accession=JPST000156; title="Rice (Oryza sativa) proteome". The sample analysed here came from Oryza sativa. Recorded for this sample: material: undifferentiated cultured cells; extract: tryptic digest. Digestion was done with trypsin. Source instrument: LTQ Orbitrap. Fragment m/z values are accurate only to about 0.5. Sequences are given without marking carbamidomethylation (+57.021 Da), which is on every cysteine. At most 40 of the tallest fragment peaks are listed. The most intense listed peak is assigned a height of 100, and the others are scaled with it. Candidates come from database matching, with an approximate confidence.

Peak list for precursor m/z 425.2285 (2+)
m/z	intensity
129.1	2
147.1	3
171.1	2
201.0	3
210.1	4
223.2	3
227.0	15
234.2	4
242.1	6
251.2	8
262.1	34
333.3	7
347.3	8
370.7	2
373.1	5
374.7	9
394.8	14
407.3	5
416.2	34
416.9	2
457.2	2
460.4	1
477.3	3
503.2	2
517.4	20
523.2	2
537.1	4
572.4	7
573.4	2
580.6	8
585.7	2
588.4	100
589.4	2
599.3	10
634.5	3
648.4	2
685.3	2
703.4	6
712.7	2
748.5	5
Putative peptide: TCAGLSLK
How sure: 99%
Close rivals: nothing close
PTMs: only the fixed ones
Chemical formula: C35H64N10O12S
Monoisotopic mass: 848.4426 Da
Mass error: -0.2 ppm
Backbone bonds with an ion: 5 of 7
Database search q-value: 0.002
Observed mass: 848.442 Da
Ions assigned:
129.1	2	?
147.1	3	y1
171.1	2	?
201.0	3	?
210.1	4	?
223.2	3	?
227.0	15	?
234.2	4	a2
242.1	6	?
251.2	8	?
262.1	34	b2
333.3	7	b3
347.3	8	y3
370.7	2	?
373.1	5	?
374.7	9	y7^2
394.8	14	?
407.3	5	?
416.2	34	precursor-H2O^2
416.9	2	?
457.2	2	?
460.4	1	?
477.3	3	?
503.2	2	b5
517.4	20	y5
523.2	2	?
537.1	4	?
572.4	7	b6-H2O
573.4	2	b6-H2O M+1
580.6	8	?
585.7	2	?
588.4	100	y6
589.4	2	y6 M+1
599.3	10	?
634.5	3	?
648.4	2	?
685.3	2	?
703.4	6	b7
712.7	2	?
748.5	5	y7